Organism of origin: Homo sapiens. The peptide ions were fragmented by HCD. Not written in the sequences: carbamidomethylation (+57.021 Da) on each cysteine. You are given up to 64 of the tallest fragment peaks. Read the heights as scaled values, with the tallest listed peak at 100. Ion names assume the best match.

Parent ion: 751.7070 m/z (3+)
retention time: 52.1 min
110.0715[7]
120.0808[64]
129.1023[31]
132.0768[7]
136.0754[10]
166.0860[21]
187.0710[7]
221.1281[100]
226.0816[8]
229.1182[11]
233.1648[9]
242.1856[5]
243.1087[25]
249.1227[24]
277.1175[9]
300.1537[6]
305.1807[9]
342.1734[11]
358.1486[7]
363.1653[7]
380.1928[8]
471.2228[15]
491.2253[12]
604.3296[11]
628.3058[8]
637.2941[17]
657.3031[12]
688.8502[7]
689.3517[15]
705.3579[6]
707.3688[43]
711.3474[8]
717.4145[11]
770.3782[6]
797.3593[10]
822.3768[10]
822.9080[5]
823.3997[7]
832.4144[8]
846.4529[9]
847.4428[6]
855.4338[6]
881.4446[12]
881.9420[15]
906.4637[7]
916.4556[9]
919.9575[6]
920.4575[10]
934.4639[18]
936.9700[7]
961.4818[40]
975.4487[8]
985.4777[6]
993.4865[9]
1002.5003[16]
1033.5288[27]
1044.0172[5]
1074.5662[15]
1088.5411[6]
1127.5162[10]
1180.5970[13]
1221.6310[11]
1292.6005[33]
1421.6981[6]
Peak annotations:
166.0860  y1
628.3058  y5
822.3768  y7
1292.6005  y11
881.4446  y15++
1002.5003  y17++
249.1227  b2
363.1653  b3
491.2253  b4
832.4144  b7
1044.0172  b18++
277.1175  y2-H2O
822.9080  y14-H2O++
823.3997  y14-NH3++
936.9700  y16-NH3++
993.4865  y17-H2O++
221.1281  a2
187.0710  internal-GE
229.1182  internal-VE
242.1856  internal-IK
243.1087  internal-NQ
300.1537  internal-LGE
358.1486  internal-GHY
471.2228  internal-NQVE
110.0715  imm. H
120.0808  imm. F
136.0754  imm. Y
881.9420  y15++ isotope
Peptide candidates:
* TFNQVEIKPEMIGHYLGEF via the M+1 peak [90%]
Molecular formula: C104H154N24O30S; Cleavages seen: 8 of 18; Measured neutral mass: 2252.099 Da (M+1 peak)